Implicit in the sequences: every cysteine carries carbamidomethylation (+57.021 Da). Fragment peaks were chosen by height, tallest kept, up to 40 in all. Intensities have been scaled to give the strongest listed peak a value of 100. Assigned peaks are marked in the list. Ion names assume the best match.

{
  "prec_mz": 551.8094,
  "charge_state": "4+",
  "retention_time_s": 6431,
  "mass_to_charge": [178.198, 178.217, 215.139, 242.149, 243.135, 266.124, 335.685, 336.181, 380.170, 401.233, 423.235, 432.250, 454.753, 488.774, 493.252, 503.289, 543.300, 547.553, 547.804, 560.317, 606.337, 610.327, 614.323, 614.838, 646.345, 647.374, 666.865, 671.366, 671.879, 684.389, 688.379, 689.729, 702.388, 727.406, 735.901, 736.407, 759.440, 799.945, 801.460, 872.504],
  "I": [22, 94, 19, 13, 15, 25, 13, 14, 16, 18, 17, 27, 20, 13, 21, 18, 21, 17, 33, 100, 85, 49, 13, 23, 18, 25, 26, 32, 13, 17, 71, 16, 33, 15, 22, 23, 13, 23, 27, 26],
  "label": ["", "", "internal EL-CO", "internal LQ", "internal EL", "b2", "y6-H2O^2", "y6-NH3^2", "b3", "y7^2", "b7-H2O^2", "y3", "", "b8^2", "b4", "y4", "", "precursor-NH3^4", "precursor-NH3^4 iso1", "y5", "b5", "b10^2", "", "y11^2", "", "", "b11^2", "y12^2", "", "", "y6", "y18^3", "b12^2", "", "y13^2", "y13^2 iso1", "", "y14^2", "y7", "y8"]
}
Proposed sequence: HQNLLKELQDLALQGAKER, very strong, 99%
Theoretical neutral mass: 2203.2073 Da
Explained intensity: 75%
Cleavages seen: 15 of 18
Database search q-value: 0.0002
Measured neutral mass: 2203.208 Da
Order taken from the database: Q9-D10, K17-R19

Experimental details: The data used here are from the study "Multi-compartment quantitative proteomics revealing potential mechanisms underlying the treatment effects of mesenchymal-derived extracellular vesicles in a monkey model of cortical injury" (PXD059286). The sample derives from Macaca mulatta. Digestion was done with trypsin. Instrument: Orbitrap Fusion Lumos, HCD.